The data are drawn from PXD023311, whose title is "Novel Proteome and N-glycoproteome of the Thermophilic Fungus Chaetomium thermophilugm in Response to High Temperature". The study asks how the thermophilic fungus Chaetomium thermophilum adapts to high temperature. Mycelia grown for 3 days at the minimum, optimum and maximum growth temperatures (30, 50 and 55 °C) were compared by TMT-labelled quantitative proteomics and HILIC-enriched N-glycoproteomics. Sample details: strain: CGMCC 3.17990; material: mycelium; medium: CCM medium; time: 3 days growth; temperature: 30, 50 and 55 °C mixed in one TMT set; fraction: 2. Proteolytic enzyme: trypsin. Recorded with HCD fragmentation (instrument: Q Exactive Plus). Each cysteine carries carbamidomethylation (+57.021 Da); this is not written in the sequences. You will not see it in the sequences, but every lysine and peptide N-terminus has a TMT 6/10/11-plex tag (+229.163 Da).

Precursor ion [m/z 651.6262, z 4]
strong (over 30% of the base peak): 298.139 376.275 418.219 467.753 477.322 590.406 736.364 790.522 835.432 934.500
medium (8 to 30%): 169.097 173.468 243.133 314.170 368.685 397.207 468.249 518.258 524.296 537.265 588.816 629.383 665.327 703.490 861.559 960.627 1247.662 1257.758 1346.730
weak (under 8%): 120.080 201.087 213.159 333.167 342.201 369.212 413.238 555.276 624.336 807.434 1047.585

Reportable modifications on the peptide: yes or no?
No modifications to list.

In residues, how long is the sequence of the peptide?
Residues: 21.

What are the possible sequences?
{"AGCFAVVLEAVPAEVASIITK": "near certain, 99%"}

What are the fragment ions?
376.28 y1; 477.32 y2; 590.41 y3; 703.49 y4; 790.52 y5; 861.56 y6; 960.63 y7; 1257.76 y10; 629.38 y10²⁺; 518.26 b3; 665.33 b4; 736.36 b5; 835.43 b6; 934.50 b7; 1047.59 b8; 1247.66 b10; 1346.73 b11; 807.43 a6; 169.10 internal-PA; 201.09 internal-EA; 213.16 internal-VL; 243.13 internal-LE; 298.14 internal-PAE; 314.17 internal-LEA; 342.20 internal-VLE; 397.21 internal-EAVP; 413.24 internal-VLEA; 555.28 internal-PAEVAS; 120.08 imm F

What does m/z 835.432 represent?
The peak at m/z 835.432 is the ion b6, which here means the first 6 residues (AGCFAV), charge 1+.

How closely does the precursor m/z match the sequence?
Since the calculated m/z is 651.6275, the error works out to -2.0 ppm.

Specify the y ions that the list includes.
y1, y2, y3, y4, y5, y6, y7 and y10.